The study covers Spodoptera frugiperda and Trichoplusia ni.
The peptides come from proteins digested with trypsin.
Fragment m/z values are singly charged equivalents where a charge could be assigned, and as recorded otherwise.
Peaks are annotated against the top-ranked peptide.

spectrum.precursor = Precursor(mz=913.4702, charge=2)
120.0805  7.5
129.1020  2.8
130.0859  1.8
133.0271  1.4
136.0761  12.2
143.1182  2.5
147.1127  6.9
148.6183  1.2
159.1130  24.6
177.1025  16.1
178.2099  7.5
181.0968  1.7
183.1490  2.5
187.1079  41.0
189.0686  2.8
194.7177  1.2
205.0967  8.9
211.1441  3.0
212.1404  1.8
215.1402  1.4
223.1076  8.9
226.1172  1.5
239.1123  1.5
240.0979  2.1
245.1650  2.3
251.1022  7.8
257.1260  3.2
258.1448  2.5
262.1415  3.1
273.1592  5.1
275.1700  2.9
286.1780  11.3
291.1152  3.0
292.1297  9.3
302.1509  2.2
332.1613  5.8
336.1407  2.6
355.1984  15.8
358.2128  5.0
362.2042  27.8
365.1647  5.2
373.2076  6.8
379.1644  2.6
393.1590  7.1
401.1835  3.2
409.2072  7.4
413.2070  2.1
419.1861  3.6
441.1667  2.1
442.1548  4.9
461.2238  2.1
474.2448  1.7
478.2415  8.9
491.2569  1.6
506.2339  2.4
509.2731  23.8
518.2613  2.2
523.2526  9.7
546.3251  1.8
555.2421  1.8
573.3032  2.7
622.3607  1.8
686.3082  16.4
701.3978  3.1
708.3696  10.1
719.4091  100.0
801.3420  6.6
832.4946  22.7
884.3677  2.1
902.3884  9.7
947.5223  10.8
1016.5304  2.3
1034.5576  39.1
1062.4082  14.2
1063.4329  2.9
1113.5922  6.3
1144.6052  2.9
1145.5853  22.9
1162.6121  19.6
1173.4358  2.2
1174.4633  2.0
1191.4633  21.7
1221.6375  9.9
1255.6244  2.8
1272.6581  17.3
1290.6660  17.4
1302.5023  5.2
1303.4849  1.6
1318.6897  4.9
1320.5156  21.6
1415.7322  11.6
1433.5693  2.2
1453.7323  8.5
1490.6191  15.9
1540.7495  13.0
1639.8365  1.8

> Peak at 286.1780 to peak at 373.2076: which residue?
Difference 87.0296, in line with serine (S) (residue mass 87.0320).

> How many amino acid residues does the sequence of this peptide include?
The peptide has 16 residues.

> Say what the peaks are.
719.41 = y6+; 187.11 = b2+; 1034.56 = y9+; 362.20 = y3+; 159.11 = a2+; 509.27 = y4+; 1145.59 = y10-NH3+; 832.49 = y7+; 1162.61 = y10+; 1290.67 = y11+; 1272.66 = y11-H2O+; 355.20 = b4-H2O+; 136.08 = imm Y; 286.18 = b3+; 947.52 = y8+; 292.13 = int YQ; 223.11 = int SY-CO; 1453.73 = y12+; 251.10 = int SY; 120.08 = imm F; 147.11 = y1+; 373.21 = b4+; 358.21 = int PLF; 257.13 = int QQ; 701.40 = y6-H2O+; 211.14 = int LP; 1144.61 = y10-H2O+; 275.17 = y2+; 129.10 = y1-H2O+; 573.30 = int PLFSQ; 379.16 = int SYQ; 183.15 = int LP-CO; 258.14 = y2-NH3+; 518.26 = b5-H2O+; 413.21 = int SDLP; 622.36 = y5+; 1639.84 = y14+; 130.09 = y1-NH3+; 491.26 = y4-H2O+

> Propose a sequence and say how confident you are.
1. SVVSYQQSDLPLFSQK (0.99)

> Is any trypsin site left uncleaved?
No site was missed.

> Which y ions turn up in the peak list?
y1, y2, y3, y4, y5, y6, y7, y8, y9, y10, y11, y12 and y14.

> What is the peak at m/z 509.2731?
At m/z 509.2731 the ion is y4+, which denotes the last 4 residues (FSQK), charge 1+.